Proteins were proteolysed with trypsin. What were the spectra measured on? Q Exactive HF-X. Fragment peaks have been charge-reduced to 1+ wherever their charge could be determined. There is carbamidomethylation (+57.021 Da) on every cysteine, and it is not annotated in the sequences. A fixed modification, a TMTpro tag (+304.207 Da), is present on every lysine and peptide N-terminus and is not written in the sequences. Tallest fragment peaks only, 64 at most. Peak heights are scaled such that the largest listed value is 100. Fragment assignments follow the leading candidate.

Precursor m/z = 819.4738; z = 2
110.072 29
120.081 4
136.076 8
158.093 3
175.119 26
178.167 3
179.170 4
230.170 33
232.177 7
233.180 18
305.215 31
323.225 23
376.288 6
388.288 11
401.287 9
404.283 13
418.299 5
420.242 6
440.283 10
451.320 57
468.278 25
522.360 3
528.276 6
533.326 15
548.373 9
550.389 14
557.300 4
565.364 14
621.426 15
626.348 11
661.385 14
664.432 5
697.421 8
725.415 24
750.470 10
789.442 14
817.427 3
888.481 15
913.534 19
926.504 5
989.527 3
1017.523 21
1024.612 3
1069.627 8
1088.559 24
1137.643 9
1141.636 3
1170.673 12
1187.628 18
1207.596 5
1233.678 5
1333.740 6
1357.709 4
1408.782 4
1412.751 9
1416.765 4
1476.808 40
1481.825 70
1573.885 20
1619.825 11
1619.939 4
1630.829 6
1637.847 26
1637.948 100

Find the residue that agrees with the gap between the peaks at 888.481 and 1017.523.
The two peaks differ by 129.042; this matches glutamate (E), residue mass 129.043.

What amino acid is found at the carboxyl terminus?
The residue is lysine (K).

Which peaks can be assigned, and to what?
ion	m/z
imm Y	136.076
cleaved tag	305.215
a1	440.283
y1	451.320
b1	468.278
y2	550.389
y3	621.426
b3	626.348
a4	697.421
b4	725.415
y4	750.470
b5	888.481
y5	913.534
a6	989.527
b6	1017.523
y7	1069.627
b7	1088.559
y8	1170.673
b8	1187.628
precursor	1637.948

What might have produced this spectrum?
YTGVYEAVK
Est. probability: 99%

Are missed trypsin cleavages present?
None were missed.

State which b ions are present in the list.
b1, b3, b4, b5, b6, b7 and b8.